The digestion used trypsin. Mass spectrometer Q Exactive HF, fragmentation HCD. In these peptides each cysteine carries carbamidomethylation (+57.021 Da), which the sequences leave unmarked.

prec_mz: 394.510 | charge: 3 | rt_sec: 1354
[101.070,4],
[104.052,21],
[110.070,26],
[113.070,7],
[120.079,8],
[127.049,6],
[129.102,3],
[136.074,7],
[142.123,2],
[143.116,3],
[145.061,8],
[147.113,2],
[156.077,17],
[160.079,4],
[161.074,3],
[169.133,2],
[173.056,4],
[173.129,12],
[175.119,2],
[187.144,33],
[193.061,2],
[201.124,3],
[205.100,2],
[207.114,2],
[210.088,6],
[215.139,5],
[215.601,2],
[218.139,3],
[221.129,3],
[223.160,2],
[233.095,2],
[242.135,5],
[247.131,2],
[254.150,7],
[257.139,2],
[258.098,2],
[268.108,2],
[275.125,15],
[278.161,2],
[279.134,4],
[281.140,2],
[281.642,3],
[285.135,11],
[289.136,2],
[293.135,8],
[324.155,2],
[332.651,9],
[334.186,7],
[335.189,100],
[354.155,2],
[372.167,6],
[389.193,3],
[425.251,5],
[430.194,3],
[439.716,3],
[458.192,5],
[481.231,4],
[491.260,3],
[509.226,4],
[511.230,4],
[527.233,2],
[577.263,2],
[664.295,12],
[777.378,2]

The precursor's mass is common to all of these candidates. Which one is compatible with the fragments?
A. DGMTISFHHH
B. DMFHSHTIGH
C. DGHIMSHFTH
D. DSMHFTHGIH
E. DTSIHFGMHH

A, that is, DGMTISFHHH. Tally of matched b and y ions: 12 for A, 1 for B, 2 for C, 1 for D and 3 for E.

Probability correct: 0.99
Explained peaks:
- 104.052: immonium M
- 110.070: immonium H
- 120.079: immonium F
- 145.061: a2
- 156.077: y1
- 173.056: b2
- 215.601: y3 2+
- 275.125: y2-H2O
- 289.136: y4 2+
- 293.135: y2
- 332.651: y5 2+
- 354.155: int. SFH-H2O
- 372.167: int. SFH
- 389.193: y6 2+
- 430.194: y3
- 439.716: y7 2+
- 509.226: int. SFHH
- 577.263: y4
- 664.295: y5
- 777.378: y6